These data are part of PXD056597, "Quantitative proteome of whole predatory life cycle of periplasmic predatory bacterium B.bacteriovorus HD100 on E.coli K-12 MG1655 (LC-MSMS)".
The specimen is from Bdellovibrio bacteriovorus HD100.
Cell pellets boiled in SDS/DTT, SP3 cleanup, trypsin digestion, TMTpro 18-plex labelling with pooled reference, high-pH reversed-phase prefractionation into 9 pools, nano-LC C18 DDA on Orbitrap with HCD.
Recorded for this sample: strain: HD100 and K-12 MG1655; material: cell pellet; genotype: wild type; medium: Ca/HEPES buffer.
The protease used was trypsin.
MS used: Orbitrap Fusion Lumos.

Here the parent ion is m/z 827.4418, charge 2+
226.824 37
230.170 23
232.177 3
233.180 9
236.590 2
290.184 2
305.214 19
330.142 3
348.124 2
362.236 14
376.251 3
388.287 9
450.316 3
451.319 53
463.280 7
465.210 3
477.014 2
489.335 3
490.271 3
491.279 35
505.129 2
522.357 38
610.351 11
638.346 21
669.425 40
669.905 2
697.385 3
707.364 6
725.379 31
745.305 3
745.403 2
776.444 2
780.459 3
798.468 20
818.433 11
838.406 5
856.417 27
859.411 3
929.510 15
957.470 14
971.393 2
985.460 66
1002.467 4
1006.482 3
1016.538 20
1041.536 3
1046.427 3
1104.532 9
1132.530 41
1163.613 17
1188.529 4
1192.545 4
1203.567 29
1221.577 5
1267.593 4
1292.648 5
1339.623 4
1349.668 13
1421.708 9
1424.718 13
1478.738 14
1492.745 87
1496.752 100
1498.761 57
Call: [+304.2071]-GEFSMEFAK[+304.2071] [0.99]
Mods: a TMTpro tag on the N-terminus and a TMTpro tag on K9
Error: -2.3 ppm
Matched intensity: 56%
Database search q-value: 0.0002
Protein match: Elongation factor G 2 (fusA2, Q6MP77)
Position in protein: 669-677
Order taken from the database: none
Ion assignments: 985.460 b6, 451.319 y1, 1132.530 b7, 669.425 y3, 522.357 y2, 491.279 b2, 725.379 b4, 1203.567 b8, 856.417 b5, 638.346 b3, 1016.538 y6, 798.468 y4, 305.214 cleaved tag, 1163.613 y7, 929.510 y5, 362.236 b1, 957.470 a6, 818.433 precursor-H2O++, 610.351 a3, 1104.532 a7, 463.280 a2, 707.364 b4-H2O, 838.406 b5-H2O, 1292.648 y8, 697.385 a4, 780.459 y4-H2O, 348.124 int SME